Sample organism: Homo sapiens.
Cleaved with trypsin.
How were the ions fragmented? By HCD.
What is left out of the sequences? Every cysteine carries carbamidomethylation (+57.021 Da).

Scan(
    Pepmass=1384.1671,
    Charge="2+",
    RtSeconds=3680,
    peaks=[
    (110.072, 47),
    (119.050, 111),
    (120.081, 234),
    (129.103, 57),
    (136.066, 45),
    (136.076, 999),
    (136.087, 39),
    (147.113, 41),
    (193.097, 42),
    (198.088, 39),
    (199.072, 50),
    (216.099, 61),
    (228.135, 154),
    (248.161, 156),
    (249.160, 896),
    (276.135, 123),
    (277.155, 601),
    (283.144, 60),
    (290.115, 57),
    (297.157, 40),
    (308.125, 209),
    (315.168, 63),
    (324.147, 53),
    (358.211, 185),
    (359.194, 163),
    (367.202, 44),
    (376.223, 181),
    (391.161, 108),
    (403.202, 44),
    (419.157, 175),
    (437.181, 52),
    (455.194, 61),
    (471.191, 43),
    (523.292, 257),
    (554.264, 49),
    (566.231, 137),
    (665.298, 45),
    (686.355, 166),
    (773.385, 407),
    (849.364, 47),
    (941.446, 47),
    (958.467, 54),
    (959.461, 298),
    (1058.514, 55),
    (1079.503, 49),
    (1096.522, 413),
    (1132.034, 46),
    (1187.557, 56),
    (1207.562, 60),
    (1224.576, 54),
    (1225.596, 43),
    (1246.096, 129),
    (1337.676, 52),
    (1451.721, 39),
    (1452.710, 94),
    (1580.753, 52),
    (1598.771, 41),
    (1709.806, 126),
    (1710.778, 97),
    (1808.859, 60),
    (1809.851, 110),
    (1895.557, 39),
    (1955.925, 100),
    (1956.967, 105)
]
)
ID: YIVQSGYFVEENLQHWSYFQTK picked at isotope +1 (85%); YIVQ(+0.98)SGYFVEENLQHWSYFQTK (5%)
A deamidated peptide is hard to tell from a heavier isotope of the unmodified one.
Monoisotopic mass: 2765.3126 Da
Protein: ADP-ribosylhydrolase ARH1 (ADPRH, P54922)
Protein's organism: Homo sapiens
Stretches of unproven order: Y1-I2, S5-Y7, F19-Q20
Labelled peaks (top candidate): 136.076 is immonium Y, 249.160 is a(2), 277.155 is b(2), 1096.522 is y(8), 773.385 is y(6), 959.461 is y(7), 523.292 is y(4), 120.081 is immonium F, 308.125 is SGY internal, 358.211 is b(3)-H2O, 376.223 is b(3), 686.355 is y(5), 359.194 is y(3)-NH3, 248.161 is y(2), 228.135 is VQ internal, 1709.806 is y(13), 276.135 is FQ internal, 1809.851 is y(14) M+1, 1955.925 is y(15), 315.168 is VQS internal, 216.099 is QS internal, 455.194 is SGYF internal, 1808.859 is y(14), 1207.562 is y(9)-NH3, 129.103 is y(1)-H2O, 290.115 is SGY-H2O internal, 1187.557 is b(19)-NH3^2+, 1224.576 is y(9), 958.467 is b(8), 324.147 is HW internal, 437.181 is WSY internal, 1337.676 is y(10), 1580.753 is y(12), 1079.503 is y(8)-NH3, 110.072 is immonium H, 941.446 is b(8)-NH3, 1132.034 is y(18)^2+, 147.113 is y(1), 297.157 is VQS-H2O internal, 1451.721 is y(11), 198.088 is QS-H2O internal